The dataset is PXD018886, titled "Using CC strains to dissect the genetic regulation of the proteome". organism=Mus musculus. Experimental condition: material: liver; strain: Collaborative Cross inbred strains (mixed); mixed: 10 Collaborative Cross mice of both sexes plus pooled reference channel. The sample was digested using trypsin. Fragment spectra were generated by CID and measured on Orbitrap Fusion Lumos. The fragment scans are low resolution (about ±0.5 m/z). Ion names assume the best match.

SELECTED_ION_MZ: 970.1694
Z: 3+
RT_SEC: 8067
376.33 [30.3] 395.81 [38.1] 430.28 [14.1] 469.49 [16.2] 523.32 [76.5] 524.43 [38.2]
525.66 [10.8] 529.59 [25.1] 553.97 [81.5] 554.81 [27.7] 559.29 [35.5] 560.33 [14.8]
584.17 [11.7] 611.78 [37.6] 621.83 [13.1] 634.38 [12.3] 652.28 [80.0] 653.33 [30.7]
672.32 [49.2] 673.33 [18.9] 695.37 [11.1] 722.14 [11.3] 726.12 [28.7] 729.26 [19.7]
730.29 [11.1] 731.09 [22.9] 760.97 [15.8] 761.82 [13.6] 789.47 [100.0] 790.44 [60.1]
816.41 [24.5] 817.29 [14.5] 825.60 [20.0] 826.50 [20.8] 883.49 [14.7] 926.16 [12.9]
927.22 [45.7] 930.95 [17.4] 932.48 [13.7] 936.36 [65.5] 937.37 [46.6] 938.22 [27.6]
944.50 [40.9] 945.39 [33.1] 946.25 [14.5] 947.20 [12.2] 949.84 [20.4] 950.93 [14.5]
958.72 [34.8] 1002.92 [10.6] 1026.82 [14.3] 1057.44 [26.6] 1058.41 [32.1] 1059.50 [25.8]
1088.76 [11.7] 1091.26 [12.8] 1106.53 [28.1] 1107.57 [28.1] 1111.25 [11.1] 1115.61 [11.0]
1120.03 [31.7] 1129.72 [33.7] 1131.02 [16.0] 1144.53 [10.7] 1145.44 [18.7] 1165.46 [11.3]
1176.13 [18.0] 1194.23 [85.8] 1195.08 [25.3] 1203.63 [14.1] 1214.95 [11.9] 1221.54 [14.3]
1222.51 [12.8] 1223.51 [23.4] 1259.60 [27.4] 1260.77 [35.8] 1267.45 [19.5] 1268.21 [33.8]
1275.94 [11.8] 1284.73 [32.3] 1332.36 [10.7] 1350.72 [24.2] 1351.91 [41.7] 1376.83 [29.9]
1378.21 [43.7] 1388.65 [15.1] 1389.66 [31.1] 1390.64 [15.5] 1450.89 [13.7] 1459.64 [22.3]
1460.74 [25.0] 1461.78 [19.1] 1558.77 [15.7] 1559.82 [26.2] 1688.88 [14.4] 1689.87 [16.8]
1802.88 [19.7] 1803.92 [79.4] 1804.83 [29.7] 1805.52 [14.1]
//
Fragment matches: y1 at 376.33, y2 at 523.32, y3 at 652.28, y4 at 789.47, y5 at 936.36, y7 at 1106.53, y7++ at 553.97, y8 at 1221.54, y9 at 1350.72, y11++ at 760.97, y12++ at 825.60, b2 at 430.28, b3 at 559.29, b4 at 672.32, b5 at 729.26, b6 at 816.41, b7 at 944.50, b8 at 1057.44, b9 at 1144.53, b10 at 1259.60, b11 at 1388.65, b12 at 1459.64, b13 at 1558.77, b15 at 1802.88, b16++ at 930.95, y3-H2O at 634.38, y8-H2O at 1203.63, b19-H2O++ at 1120.03, b3 isotope at 560.33, y3 isotope at 653.33, b4 isotope at 673.33, b5 isotope at 730.29, y4 isotope at 790.44, b6 isotope at 817.29, y5 isotope at 937.37, y8 isotope at 1222.51, b12 isotope at 1460.74
Call: (+229.16)-ISELGSQLSDEAVEDGLFHEFK(+229.16) (0.99)
Modifications: a TMT 6/10/11-plex tag on the N-terminus and a TMT 6/10/11-plex tag on K22
Precursor error: -1.5 ppm
Share of listed intensity explained: 44%
Bond coverage: 20 of 21
Species: Mus musculus
Neutral mass: 2907.486 Da
Residues whose order the peaks leave open: I1-S2